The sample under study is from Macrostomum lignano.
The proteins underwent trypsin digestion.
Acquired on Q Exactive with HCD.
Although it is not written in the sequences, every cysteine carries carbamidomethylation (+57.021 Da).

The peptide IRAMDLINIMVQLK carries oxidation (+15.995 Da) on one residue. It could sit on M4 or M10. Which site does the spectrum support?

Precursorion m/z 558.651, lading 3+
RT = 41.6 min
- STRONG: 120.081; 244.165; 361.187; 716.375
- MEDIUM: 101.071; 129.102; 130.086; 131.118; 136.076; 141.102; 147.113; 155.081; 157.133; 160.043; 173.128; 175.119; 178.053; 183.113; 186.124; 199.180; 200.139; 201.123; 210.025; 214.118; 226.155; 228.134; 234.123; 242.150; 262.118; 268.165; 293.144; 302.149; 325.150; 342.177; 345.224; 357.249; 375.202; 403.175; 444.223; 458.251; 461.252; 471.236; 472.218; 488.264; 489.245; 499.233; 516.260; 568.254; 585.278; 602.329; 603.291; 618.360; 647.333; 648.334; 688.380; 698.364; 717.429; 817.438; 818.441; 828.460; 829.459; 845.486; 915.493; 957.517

Position of the modification: M4. Written out: IRAM(ox)DLINIMVQLK. Localization to M4 is in line with b5+ at 603.291, b6+ at 716.375 and b7+ at 829.459; localization to M10 is not.

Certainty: 0.99
Peak assignments: 147.113 (y1+), 244.165 (y4++), 618.360 (y5+), 845.486 (y7+), 488.264 (b4+), 603.291 (b5+), 302.149 (b5++), 716.375 (b6+), 829.459 (b7+), 129.102 (y1-H2O+), 130.086 (y1-NH3+), 828.460 (y7-NH3+), 471.236 (b4-NH3+), 585.278 (b5-H2O+), 293.144 (b5-H2O++), 698.364 (b6-H2O+), 688.380 (a6+), 101.071 (Imm-Q)